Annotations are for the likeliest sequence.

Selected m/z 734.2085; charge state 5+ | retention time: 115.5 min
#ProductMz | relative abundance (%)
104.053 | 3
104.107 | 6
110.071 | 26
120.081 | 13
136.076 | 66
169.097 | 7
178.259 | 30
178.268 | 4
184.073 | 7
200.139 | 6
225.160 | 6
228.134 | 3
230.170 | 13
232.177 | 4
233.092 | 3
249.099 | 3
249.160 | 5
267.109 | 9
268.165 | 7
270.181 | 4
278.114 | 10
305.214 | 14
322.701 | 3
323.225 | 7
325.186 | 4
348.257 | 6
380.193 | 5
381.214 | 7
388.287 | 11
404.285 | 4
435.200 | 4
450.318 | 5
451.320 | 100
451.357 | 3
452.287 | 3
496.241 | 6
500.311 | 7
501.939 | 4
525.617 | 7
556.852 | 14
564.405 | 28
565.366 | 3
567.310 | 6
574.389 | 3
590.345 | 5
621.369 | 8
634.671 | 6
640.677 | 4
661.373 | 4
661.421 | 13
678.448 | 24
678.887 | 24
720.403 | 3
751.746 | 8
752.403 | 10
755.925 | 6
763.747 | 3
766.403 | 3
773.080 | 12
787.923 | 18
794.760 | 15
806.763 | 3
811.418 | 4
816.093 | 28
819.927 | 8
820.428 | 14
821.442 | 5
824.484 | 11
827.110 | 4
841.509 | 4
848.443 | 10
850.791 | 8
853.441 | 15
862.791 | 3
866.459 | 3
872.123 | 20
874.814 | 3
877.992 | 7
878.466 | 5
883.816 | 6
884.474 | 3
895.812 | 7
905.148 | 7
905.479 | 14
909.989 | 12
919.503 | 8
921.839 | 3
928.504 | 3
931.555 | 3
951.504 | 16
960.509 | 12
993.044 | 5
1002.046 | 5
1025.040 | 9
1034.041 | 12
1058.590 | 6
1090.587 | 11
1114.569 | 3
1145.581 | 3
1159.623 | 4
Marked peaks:
ion	m/z
y1	451.320
y2	564.405
y3	678.448
y4	841.509
b1	452.287
b2	567.310
b3 2+	500.311
b4 2+	556.852
b5 2+	621.369
b6 2+	678.887
b7 2+	752.403
b8 2+	787.923
b9 2+	853.441
b10 2+	909.989
b11 2+	960.509
b12 2+	1034.041
b13 2+	1090.587
b14 3+	773.080
b15 3+	816.093
b16 3+	848.443
b17 3+	872.123
b18 3+	905.148
y3-NH3	661.421
y4-NH3	824.484
b11-H2O 2+	951.504
b12-H2O 2+	1025.040
internal PA	169.097
internal NL-CO	200.139
internal NL	228.134
internal HE-H2O	249.099
internal HE	267.109
internal PAV	268.165
internal YN	278.114
internal LHE	380.193
internal HEPA	435.200
imm(M)	104.053
imm(H)	110.071
imm(F)	120.081
imm(Y)	136.076
whole tag	305.214
b18 3+ isotope	905.479
Likeliest peptide: (tmtpro)-FDK(tmtpro)IEDM(ox)AMLTFLHEPAVLYNLK(tmtpro)
P(correct): 98%
Elemental formula: C151[13C]21H271N31[15N]6O45S2
Backbone bonds with an ion: 22 of 22
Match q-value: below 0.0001
Neutral mass: 3666.006 Da
Residues the ladder does not order: none

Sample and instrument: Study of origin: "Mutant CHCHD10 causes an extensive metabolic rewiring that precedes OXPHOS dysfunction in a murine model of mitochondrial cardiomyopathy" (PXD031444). Material from Mus musculus was analysed. Sample details: material: heart. For digestion, trypsin was used. The measurements used Orbitrap Fusion Lumos as the mass spectrometer and HCD for fragmentation.